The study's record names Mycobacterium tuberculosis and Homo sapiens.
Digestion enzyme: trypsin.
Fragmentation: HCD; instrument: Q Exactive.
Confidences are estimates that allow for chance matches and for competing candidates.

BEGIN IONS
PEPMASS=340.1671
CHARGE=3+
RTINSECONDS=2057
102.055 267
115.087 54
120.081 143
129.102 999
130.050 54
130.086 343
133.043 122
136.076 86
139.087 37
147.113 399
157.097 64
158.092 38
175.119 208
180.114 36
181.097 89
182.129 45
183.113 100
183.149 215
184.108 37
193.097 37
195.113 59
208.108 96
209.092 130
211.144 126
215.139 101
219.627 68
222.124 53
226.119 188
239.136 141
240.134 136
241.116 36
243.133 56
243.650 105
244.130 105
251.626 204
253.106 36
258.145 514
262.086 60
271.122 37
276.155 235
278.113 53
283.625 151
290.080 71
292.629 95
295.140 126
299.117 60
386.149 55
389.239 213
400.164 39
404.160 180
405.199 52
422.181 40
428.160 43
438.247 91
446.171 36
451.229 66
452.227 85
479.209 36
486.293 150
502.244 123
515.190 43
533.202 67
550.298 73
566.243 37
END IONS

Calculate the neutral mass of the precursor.
1017.479 Da, the result of (m/z minus 1.00728) times 3.

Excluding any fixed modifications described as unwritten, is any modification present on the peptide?
Yep: carbamidomethylation on C3.

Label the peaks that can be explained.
[(102.055, "immonium E"), (129.102, "y1-H2O"), (130.086, "y1-NH3"), (133.043, "immonium C(cam)"), (147.113, "y1"), (226.119, "b2-H2O"), (243.650, "y4++"), (244.130, "b2"), (258.145, "y2-H2O"), (276.155, "y2"), (386.149, "b3-H2O"), (389.239, "y3"), (404.160, "b3"), (486.293, "y4"), (515.190, "b4-H2O"), (533.202, "b4")]

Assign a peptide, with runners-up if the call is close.
DKC(cam)EPLEK
Probability: 0.99